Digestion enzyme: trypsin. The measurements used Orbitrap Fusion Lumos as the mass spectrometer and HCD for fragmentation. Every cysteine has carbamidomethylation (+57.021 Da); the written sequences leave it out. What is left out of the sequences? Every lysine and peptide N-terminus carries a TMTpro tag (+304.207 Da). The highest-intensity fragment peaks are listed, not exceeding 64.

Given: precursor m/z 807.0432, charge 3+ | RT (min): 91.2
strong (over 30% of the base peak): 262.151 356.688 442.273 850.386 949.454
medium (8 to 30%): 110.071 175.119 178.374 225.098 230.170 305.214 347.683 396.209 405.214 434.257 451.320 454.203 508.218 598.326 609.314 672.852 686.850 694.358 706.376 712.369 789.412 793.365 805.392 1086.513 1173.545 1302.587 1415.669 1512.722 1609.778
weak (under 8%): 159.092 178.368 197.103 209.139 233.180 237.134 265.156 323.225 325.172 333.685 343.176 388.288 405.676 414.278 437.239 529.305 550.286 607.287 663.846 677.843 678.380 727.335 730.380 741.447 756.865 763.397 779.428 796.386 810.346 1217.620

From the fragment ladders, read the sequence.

In neutral form, the 3+ precursor at m/z 807.0432 has a mass of 2418.108 Da.

y-ion ladder, read starting at the C-terminus, from H2O plus a proton (19.018):
y1 175.119: +156.101 = R
y2 262.151: +87.032 = S
y4 508.218: +246.067 = possibly D + M
y5 607.287: +99.069 = V
y6 793.365: +186.078 = W
y7 850.386: +57.021 = G
y8 949.454: +99.068 = V
y9 1086.513: +137.059 = H
y10 1173.545: +87.032 = S
y11 1302.587: +129.042 = E
y12 1415.669: +113.082 = L/I
y13 1512.722: +97.053 = P
y14 1609.778: +97.056 = P
Gap from the last y ion to MH+: 809.34 = an unresolved gap

Start at 1.007 (a proton) and follow the b series from the N-terminus:
b1 442.273: +441.266 = H with the terminal +304.21
b2 529.305: +87.032 = S
b(n) 810.346: +281.041 = an unresolved gap

That gives HS{281.041}PPLESHVGWV{246.067}SR; these steps do not settle the rest. Leu and Ile weigh the same, so both are written L.

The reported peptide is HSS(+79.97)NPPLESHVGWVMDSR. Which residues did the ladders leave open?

281.041 Da is S(+79.97)N, whose residues add up to 281.041.
246.067 Da is MD, whose residues add up to 246.067.
The whole peptide comes to 2418.111 Da, against 2418.108 measured.

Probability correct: 0.95
Fragment ions:
ion	m/z
y(1)	175.12
y(2)	262.15
y(4)	508.22
y(5)	607.29
y(6)	793.37
y(7)	850.39
y(8)	949.45
y(9)	1086.51
y(10)	1173.55
y(11)	1302.59
y(12)	1415.67
y(13)	1512.72
y(13)++	756.87
y(14)	1609.78
y(14)++	805.39
b(1)	442.27
b(2)	529.31
b(2)++	265.16
b(4)	810.35
b(4)++	405.68
b(5)++	454.20
y(14)-H2O++	796.39
b(3)-H3PO4	598.33
b(4)-H3PO4	712.37
b(4)-H3PO4++	356.69
b(5)-H3PO4++	405.21
b(10)-H3PO4++	686.85
a(1)	414.28
internal SH-CO	197.10
internal HV-CO	209.14
internal SH	225.10
internal HV	237.13
internal VGW	343.18
internal PPLE	437.24
H immonium	110.07
W immonium	159.09
intact tag	305.21